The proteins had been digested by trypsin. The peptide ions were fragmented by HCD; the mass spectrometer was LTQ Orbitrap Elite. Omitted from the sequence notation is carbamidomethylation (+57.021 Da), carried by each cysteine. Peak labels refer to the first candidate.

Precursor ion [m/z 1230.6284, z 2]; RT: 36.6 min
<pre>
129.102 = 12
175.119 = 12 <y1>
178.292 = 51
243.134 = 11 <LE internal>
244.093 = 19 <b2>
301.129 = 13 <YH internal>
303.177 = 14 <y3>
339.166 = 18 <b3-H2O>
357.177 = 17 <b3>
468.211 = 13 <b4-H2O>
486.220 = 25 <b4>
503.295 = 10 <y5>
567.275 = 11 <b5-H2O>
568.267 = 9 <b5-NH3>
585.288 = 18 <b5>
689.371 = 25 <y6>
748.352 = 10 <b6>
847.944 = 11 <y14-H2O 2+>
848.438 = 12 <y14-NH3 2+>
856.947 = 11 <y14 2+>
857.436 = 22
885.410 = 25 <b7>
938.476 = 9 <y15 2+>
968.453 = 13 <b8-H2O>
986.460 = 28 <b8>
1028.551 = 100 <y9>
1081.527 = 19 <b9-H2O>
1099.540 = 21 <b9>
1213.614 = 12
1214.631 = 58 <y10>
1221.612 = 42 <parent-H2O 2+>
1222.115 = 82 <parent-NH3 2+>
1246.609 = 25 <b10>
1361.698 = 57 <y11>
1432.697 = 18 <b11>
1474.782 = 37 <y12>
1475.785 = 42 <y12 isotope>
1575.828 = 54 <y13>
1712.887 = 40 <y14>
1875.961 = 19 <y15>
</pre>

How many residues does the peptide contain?
20 residues in total.

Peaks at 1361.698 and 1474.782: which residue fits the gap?
The interval measures 113.084 and matches leucine or isoleucine (L/I), residue mass 113.084.

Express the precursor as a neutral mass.
In daltons, 2459.242, from (m/z − 1.00728) × 2.

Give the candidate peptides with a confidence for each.
ENLEVYHTLFWPLEWTVAGR
ID confidence: probable
Alternatives: none

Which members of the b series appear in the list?
b2, b3, b4, b5, b6, b7, b8, b9, b10 and b11.

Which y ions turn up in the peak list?
y1, y3, y5, y6, y9, y10, y11, y12, y13, y14 and y15.